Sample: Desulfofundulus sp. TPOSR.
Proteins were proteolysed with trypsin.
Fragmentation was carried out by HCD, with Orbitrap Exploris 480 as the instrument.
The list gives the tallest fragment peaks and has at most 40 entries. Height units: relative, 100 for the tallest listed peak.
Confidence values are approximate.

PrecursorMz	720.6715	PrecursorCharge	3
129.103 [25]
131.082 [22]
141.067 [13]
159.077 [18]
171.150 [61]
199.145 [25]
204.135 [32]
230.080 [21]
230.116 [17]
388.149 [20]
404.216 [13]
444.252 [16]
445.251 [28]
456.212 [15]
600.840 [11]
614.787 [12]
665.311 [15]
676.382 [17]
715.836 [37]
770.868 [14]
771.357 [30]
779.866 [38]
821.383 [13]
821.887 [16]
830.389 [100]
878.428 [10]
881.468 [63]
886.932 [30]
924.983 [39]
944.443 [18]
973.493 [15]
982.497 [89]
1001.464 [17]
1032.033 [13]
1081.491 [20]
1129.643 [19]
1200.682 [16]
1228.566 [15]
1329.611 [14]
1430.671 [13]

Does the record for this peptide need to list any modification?
No, none to report.

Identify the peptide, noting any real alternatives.
GTNDLTQTTFGFSRDDAEGK (0.99)

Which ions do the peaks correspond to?
129.103 = y1-H2O | 131.082 = a2 | 141.067 = b2-H2O | 159.077 = b2 | 204.135 = y2 | 230.080 = internal ND | 230.116 = internal TQ | 388.149 = b4 | 404.216 = y4 | 614.787 = y11++ | 665.311 = y12++ | 715.836 = y13++ | 771.357 = y14-NH3++ | 779.866 = y14++ | 821.383 = b15++ | 821.887 = b15++ 13C | 830.389 = y15++ | 886.932 = y16++ | 944.443 = y17++ | 1001.464 = y18++ | 1081.491 = y10 | 1228.566 = y11 | 1329.611 = y12 | 1430.671 = y13

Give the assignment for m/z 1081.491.
The ion y10 accounts for m/z 1081.491: the last 10 residues (GFSRDDAEGK), charge 1+.

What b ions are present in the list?
b2, b4 and b15.